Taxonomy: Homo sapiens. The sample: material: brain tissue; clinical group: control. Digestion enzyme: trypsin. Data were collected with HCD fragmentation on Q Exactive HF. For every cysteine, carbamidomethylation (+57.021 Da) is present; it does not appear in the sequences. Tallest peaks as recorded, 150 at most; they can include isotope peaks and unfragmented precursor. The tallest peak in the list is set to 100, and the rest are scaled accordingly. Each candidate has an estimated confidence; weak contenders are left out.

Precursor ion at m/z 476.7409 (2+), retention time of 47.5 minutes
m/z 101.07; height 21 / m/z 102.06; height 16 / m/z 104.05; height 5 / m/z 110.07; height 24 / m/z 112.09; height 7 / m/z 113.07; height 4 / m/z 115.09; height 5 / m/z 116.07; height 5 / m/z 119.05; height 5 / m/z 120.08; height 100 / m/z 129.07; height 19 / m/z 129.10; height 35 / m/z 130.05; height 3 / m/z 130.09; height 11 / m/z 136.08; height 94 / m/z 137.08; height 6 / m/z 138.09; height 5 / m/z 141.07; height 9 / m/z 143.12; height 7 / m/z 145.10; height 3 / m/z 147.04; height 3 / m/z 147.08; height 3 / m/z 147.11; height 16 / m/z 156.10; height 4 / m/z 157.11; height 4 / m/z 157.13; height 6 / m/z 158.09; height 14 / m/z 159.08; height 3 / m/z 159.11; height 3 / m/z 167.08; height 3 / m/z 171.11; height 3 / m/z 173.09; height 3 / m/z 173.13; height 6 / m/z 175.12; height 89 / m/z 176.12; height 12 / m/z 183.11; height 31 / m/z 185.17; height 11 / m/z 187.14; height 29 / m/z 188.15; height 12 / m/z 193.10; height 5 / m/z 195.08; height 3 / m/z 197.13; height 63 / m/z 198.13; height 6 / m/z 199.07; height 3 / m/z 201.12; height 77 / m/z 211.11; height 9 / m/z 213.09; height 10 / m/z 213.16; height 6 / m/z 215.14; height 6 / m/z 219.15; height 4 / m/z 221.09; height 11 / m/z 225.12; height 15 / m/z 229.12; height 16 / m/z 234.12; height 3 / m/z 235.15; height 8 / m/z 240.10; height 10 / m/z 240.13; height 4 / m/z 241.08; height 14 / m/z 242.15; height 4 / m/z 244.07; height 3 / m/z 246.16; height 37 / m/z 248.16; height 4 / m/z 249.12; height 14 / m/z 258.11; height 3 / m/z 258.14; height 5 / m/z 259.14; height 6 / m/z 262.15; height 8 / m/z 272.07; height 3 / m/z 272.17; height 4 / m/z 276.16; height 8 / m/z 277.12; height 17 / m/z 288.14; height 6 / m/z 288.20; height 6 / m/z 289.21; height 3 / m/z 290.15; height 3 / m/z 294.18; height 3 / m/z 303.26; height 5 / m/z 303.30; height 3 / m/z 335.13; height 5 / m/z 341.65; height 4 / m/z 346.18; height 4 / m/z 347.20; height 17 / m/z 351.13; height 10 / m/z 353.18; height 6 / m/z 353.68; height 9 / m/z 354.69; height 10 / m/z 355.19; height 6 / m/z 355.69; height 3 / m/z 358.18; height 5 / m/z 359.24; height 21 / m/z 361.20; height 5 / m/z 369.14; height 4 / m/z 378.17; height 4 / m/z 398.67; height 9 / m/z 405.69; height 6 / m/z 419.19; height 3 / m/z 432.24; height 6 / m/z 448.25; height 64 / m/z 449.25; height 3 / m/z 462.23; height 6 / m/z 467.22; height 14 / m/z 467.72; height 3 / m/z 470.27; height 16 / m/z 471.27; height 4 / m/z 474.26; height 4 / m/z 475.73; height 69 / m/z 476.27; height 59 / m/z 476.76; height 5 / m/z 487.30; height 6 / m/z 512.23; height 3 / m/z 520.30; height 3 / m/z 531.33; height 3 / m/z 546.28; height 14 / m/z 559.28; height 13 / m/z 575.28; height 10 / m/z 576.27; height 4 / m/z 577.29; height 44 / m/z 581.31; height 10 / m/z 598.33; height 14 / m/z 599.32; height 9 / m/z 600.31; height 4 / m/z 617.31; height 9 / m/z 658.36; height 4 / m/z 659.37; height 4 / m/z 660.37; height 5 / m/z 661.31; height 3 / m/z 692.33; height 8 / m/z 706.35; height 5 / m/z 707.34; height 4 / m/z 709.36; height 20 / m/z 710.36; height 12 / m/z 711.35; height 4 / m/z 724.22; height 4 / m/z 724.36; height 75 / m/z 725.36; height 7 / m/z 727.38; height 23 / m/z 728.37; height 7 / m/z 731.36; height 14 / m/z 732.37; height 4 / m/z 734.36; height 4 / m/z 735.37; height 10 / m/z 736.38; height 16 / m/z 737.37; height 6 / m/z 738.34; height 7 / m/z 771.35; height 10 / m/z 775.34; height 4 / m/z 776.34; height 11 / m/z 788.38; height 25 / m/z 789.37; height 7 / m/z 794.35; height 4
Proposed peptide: EVFETATR
ID confidence: 99%
Molecular formula: C41H65N11O15
Calculated mass: 951.4662 Da
Mass error: +1.1 ppm
Intensity explained: 32%
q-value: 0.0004
Taxon: Homo sapiens
Observed mass: 951.467 Da
Peaks accounted for: y1 at 175.12, y2 at 276.16, y3 at 347.20, y4 at 448.25, y5 at 577.29, y6 at 724.36, b2 at 229.12, y1-H2O at 157.11, y1-NH3 at 158.09, y2-NH3 at 259.14, y5-H2O at 559.28, y6-H2O at 706.35, y6-NH3 at 707.34, y6-H2O^2 at 353.68, b2-H2O at 211.11, b3-H2O at 358.18, a1 at 102.06, a2 at 201.12, Imm-R-NH3 at 112.09, Imm-F at 120.08, y1 13C at 176.12, y4 13C at 449.25, y6 13C at 725.36